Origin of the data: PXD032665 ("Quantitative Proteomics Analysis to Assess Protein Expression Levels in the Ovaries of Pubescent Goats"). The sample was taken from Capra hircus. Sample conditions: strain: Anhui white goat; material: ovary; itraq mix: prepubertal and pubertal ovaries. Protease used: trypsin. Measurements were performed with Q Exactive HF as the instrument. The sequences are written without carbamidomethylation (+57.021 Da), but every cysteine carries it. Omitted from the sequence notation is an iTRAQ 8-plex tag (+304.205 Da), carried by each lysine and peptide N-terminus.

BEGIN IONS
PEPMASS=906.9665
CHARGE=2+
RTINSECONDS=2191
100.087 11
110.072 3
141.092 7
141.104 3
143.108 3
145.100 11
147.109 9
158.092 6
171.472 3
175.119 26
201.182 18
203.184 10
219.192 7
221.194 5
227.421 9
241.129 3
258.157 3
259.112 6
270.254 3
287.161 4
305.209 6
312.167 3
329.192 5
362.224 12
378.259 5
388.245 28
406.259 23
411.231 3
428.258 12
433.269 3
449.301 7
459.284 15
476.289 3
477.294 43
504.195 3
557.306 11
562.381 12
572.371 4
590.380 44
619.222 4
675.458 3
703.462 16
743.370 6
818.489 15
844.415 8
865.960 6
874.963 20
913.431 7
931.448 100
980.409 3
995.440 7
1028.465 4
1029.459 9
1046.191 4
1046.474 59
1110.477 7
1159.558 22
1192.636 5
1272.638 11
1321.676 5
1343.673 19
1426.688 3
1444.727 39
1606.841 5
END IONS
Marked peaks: 175.119 is y1 +R, 995.440 is y9, 1110.477 is y10 +N[Deamidated], 406.259 is b1 +T, 477.294 is b2 +A, 590.380 is b3 +L, 703.462 is b4 +I, 818.489 is b5 +N[Deamidated], 1192.636 is b9, 1321.676 is b10 +E, 158.092 is y1-NH3, 258.157 is y2-CH4SO, 329.192 is y3-CH4SO, 428.258 is y4-CH4SO, 557.306 is y5-CH4SO, 743.370 is y7-CH4SO, 844.415 is y8-CH4SO, 931.448 is y9-CH4SO, 1046.474 is y10-CH4SO, 1159.558 is y11-CH4SO, 1272.638 is y12-CH4SO, 1343.673 is y13-CH4SO, 459.284 is b2-H2O, 572.371 is b3-H2O, 378.259 is a1, 449.301 is a2, 562.381 is a3, 874.963 is parent-CH4SO(2+)
Assignment: TALIN[Deamidated]STGEEVAM[Oxidation]R
Assignment confidence: very strong
Also possible: n/a
Modified residues: deamidation on N5 and oxidation on M13
Formula: C68[13C]7H129N20[15N]O28S
Calculated mass: 1811.9242 Da
Order not fixed by the main ion series: S6-E9, V11-M13